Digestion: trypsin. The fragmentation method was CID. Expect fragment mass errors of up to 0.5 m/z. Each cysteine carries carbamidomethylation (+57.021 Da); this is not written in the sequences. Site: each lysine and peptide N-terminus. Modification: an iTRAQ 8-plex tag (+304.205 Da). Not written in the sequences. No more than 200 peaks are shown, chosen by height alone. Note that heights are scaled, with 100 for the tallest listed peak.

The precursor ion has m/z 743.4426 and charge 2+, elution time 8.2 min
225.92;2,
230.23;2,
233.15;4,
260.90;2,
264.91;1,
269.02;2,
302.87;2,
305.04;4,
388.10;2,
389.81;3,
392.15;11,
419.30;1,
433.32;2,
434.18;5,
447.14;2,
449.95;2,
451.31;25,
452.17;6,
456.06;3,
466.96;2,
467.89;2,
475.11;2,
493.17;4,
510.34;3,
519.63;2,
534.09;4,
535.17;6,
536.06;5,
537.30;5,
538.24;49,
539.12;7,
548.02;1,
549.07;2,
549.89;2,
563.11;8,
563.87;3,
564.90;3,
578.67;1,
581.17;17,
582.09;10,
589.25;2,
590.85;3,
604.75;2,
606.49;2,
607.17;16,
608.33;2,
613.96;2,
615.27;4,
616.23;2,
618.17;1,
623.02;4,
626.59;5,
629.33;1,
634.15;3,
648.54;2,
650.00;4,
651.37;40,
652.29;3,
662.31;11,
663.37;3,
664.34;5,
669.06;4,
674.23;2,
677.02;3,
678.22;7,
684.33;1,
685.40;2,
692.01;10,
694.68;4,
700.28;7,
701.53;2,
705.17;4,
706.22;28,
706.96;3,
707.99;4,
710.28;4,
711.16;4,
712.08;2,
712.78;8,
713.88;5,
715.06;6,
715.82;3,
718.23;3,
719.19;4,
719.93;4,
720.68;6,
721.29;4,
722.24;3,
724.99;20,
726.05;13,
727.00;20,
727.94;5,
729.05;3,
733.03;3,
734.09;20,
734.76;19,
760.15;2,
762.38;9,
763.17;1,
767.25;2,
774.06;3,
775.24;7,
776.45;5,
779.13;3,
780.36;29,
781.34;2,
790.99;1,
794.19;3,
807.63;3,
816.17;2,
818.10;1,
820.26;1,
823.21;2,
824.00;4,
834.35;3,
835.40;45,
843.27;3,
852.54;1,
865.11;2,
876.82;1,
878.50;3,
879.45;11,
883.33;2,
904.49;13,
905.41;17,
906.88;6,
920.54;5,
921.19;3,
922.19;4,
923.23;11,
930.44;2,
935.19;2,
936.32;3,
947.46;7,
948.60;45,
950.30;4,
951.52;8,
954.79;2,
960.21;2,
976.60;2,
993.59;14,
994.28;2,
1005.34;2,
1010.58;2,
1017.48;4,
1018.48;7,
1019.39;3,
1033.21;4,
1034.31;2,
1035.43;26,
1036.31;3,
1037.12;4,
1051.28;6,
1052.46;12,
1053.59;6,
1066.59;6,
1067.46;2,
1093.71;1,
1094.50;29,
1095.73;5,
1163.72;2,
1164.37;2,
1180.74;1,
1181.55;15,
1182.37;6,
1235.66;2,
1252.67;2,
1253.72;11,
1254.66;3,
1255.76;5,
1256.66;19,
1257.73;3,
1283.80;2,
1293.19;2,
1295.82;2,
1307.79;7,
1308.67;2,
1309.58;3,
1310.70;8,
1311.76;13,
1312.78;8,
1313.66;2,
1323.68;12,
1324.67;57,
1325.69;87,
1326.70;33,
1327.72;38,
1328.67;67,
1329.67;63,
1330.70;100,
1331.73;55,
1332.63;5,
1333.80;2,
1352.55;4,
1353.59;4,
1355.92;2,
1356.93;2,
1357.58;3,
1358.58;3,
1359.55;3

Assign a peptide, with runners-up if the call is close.
STNVEISK - 99%

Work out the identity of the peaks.
b1 392.15, y1-NH3 434.18, y1 451.31, y1 M+1 452.17, b2 493.17, y2 538.24, y2 M+1 539.12, b3-H2O 589.25, b3 607.17, b3 M+1 608.33, y3 651.37, y3 M+1 652.29, b4 706.22, y4-H2O 762.38, y4 780.36, y4 M+1 781.34, b5 835.40, y5 879.45, b6-H2O 930.44, b6 948.60, y6 993.59, b7-H2O 1017.48, b7-NH3 1018.48, b7-NH3 M+1 1019.39, b7 1035.43, b7 M+1 1036.31, y7 1094.50